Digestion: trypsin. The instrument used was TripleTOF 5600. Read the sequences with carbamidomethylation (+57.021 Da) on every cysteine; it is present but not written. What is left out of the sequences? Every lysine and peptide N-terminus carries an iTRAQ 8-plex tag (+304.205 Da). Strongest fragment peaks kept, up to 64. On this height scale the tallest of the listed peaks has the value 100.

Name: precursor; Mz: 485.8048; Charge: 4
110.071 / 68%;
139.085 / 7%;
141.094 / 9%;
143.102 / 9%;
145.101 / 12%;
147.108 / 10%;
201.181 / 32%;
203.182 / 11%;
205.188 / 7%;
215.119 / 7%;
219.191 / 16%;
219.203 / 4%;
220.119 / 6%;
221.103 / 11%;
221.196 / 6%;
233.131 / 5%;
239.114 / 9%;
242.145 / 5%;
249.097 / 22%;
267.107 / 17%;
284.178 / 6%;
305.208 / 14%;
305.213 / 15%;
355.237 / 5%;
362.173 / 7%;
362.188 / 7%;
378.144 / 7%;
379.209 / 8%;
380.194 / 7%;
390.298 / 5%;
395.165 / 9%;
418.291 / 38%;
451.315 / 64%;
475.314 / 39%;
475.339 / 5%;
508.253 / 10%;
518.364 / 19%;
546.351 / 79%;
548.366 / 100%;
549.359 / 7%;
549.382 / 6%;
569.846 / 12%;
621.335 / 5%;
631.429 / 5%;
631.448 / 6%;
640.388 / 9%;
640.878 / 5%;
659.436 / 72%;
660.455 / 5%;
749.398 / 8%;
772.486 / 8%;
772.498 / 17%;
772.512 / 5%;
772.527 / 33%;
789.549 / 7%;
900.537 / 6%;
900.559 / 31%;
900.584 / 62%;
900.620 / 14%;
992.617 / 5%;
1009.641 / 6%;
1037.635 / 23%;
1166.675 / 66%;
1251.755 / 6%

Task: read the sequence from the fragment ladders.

Since the precursor at m/z 485.8048 has charge 4+, its neutral mass is 1939.190 Da.

From a start of one proton (1.007), the b ions read from the N-terminal end:
b1 418.291: +417.284 = L/I with the terminal +304.21
b2 475.314: +57.023 = G
b3 546.351: +71.037 = A
b4 659.436: +113.085 = L/I
b5 772.527: +113.091 = L/I
b6 900.584: +128.057 = Q
b7 1037.635: +137.051 = H
b8 1166.675: +129.040 = E
Interval from the last b ion to the full peptide (MH+ less H2O): 755.51 = an unresolved gap

Combined: LGALLQHE<gap 755.51>. These steps give only the mass of each gap. Any L could be I.

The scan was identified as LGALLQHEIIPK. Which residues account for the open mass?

755.51 = IIPK[iTRAQ8plex] (calculated 755.521)
Total: 1939.208 Da calculated, 1939.190 Da from the precursor.

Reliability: 99%
Peak identities: {"451.32": "y1", "548.37": "y2", "418.29": "b1", "475.31": "b2", "546.35": "b3", "659.44": "b4", "772.53": "b5", "900.58": "b6", "1037.64": "b7", "1166.68": "b8", "640.39": "b9^2", "390.30": "a1", "518.36": "a3", "631.45": "a4", "1009.64": "a7", "239.11": "int HE-CO", "242.15": "int LQ", "249.10": "int HE-H2O", "267.11": "int HE", "355.24": "int LLQ", "379.21": "int LQH", "380.19": "int HEI", "395.17": "int QHE", "508.25": "int LQHE", "110.07": "H immonium", "305.21": "cleaved tag"}